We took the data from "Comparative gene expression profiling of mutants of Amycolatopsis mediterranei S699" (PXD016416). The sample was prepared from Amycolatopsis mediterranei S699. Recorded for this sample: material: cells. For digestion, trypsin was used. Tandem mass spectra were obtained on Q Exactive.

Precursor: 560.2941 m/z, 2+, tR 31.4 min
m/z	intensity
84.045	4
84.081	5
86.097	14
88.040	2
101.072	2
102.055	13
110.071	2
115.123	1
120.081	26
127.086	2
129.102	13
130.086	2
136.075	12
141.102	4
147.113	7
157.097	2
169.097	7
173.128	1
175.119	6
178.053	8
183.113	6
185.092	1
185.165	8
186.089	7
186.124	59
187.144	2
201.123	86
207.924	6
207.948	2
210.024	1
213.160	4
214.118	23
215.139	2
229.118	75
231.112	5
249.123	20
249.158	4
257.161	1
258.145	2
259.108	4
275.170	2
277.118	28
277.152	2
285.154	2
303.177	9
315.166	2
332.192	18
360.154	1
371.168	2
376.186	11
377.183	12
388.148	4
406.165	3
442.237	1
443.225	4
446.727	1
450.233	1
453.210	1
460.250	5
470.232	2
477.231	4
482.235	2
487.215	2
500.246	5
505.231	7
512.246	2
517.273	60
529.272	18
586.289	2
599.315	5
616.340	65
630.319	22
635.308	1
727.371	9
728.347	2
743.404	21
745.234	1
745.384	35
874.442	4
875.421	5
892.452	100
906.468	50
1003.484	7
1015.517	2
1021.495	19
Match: NVYLTPEQR
Estimated probability: 0.99
Modifications: none | Precursor error: +1.4 ppm | Share of listed intensity explained: 26% | Backbone bonds with an ion: 6 of 8 | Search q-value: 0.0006 | Protein match: Pantothenate synthetase (panC, A0A9R0P708) | Residues: 199-207
Explained peaks: 175.119 -> y1, 303.177 -> y2, 529.272 -> y4, 630.319 -> y5, 743.404 -> y6, 906.468 -> y7, 214.118 -> b2, 377.183 -> b3, 512.246 -> y4-NH3, 360.154 -> b3-NH3, 186.124 -> a2, 84.045 -> imm E-H2O, 86.097 -> imm L/I, 101.072 -> imm Q, 102.055 -> imm E, 136.075 -> imm Y